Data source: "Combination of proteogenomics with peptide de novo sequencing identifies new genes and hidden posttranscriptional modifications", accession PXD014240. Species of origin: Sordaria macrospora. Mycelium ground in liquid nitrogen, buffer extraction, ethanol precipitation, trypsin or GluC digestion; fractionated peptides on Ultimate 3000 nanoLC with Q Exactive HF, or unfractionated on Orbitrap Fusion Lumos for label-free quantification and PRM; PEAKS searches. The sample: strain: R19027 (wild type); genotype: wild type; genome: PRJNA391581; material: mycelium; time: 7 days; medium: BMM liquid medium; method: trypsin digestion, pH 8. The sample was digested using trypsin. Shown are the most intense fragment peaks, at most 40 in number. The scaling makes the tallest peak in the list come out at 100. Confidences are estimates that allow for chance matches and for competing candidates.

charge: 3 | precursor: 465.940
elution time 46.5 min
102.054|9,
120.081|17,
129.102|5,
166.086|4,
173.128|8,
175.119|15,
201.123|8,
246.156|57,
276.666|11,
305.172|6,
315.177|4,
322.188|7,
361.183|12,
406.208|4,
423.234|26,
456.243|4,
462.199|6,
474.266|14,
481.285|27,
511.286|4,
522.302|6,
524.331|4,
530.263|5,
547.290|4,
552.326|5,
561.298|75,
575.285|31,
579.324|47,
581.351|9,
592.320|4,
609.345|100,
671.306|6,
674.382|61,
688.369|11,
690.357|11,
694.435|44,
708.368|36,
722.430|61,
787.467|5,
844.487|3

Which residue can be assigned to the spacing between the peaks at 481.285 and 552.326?
That is a gap of 71.041, so it matches alanine (A) (residue mass 71.037).

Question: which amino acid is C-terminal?
That is arginine (R).

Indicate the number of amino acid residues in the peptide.
Length: 13 residues.

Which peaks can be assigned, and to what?
  173.128 int LS-CO
  175.119 y1
  201.123 int LS
  246.156 y2
  276.666 b5++
  361.183 y3
  474.266 y4
  481.285 b4
  524.331 a5
  552.326 b5
  561.298 y5
  581.351 a6
  592.320 b6-NH3
  609.345 b6
  674.382 y6
  694.435 a7
  722.430 b7
  787.467 y7
  844.487 y8

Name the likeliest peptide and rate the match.
  RLPNAGILSLDAR, probability 99%
Probably mixed in: M[+15.9949]KADLLEGVTFR (3+, m/z 465.91): y2 322.188, y3 423.234, b4 462.199, y4 522.302, b5 575.285, y5 579.324, b6 688.369, y6 708.368